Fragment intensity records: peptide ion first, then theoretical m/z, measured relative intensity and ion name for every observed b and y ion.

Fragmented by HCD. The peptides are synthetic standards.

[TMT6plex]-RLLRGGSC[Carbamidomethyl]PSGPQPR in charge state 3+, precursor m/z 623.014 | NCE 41
175.119|46% [y1]
272.172|40% [y2]
369.698|14% [y7^2]
384.774|11% [b4^2]
386.271|10% [b1]
497.283|17% [y4]
554.305|30% [y5]
612.439|15% [b3]
641.337|31% [y6]
657.369|15% [b10^2]
685.880|90% [b11^2]
734.406|25% [b12^2]
738.389|100% [y7]
741.386|24% [y14^2]
798.436|55% [b13^2]
846.962|43% [b14^2]
1099.495|22% [y11]

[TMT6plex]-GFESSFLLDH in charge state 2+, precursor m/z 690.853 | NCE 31
156.077|100% [y1]
271.104|55% [y2]
287.192|2% [b1]
384.188|16% [y3]
497.272|5% [y4]
563.303|7% [b3]
644.340|1% [y5]
650.335|4% [b4]
737.367|15% [b5]
818.404|1% [y7]
884.435|33% [b6]
997.519|34% [b7]
1110.603|18% [b8]
1225.630|34% [b9]

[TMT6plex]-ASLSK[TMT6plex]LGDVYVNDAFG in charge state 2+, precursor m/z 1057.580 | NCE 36
223.108|4% [y2]
301.207|7% [b1]
388.239|6% [b2]
501.323|6% [b3]
588.355|3% [b4]
615.877|100% [b8^2]
665.411|36% [b9^2]
746.942|49% [b10^2]
796.477|17% [b11^2]
853.498|14% [b12^2]
911.012|58% [b13^2]
945.613|4% [b5]
946.530|11% [b14^2]
1058.697|3% [b6]
1230.746|11% [b8]
1329.814|4% [b9]
1492.878|3% [b10]

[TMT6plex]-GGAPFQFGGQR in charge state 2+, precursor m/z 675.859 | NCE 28
175.119|43% [y1]
287.192|18% [b1]
303.178|2% [y2]
344.213|17% [b2]
360.199|4% [y3]
415.250|100% [b3]
417.220|13% [y4]
468.738|2% [y8^2]
512.303|4% [b4]
564.289|9% [y5]
659.371|28% [b5]
692.347|8% [y6]
787.430|41% [b6]
839.416|3% [y7]
934.498|19% [b7]
936.469|50% [y8]
991.520|11% [b8]
1007.506|5% [y9]
1048.541|8% [b9]
1064.527|10% [y10]
1176.600|16% [b10]

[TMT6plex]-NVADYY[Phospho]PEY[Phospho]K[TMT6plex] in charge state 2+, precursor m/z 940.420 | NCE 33
344.213|47% [b1]
376.276|37% [y1]
443.282|52% [b2]
514.319|36% [b3]
619.305|19% [y2]
629.346|100% [b4]
792.409|32% [b5]
845.401|81% [y4]
1035.439|37% [b6]
1088.430|14% [y5]
1251.494|26% [y6]
1366.521|11% [y7]
1437.558|12% [y8]
1504.564|5% [b9]
1536.626|5% [y9]

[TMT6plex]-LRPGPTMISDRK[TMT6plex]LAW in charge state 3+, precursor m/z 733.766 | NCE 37
205.097|14% [y1]
276.134|3% [y2]
343.254|17% [b1]
451.792|100% [y5^2]
491.789|14% [b7^2]
499.355|34% [b2]
548.331|7% [b8^2]
552.822|3% [y7^2]
591.847|7% [b9^2]
609.364|7% [y8^2]
649.360|24% [b10^2]
653.430|3% [b4]
727.411|17% [b11^2]
746.476|17% [y4]
773.934|7% [y11^2]
850.971|48% [y13^2]
929.022|14% [y14^2]
1297.714|24% [b10]

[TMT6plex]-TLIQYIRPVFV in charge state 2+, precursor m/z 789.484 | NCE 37
265.155|33% [y2]
331.218|100% [b1]
444.302|85% [b2]
447.266|26% [y7^2]
461.276|23% [y4]
557.386|75% [b3]
559.350|76% [b7^2]
617.377|25% [y5]
657.411|24% [b9^2]
685.445|93% [b4]
730.461|14% [y6]
730.945|26% [b10^2]
848.508|72% [b5]
893.524|25% [y7]
961.592|37% [b6]
1021.583|52% [y8]
1134.667|51% [y9]
1247.751|49% [y10]